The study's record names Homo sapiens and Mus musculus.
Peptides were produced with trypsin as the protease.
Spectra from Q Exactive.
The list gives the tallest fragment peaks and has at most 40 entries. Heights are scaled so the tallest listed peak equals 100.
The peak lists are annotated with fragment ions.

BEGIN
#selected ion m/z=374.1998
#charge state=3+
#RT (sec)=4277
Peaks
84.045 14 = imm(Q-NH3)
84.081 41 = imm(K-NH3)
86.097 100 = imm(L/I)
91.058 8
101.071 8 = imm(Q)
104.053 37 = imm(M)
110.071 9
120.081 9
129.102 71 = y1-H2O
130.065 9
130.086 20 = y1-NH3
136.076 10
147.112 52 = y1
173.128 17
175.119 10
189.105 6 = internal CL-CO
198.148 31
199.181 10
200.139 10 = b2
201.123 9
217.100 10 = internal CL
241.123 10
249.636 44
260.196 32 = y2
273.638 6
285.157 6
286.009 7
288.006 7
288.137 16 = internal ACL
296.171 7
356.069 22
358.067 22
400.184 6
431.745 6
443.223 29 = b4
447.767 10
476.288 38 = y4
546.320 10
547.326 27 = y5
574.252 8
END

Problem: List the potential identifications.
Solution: AKQDMACLLK
Estimated confidence: confident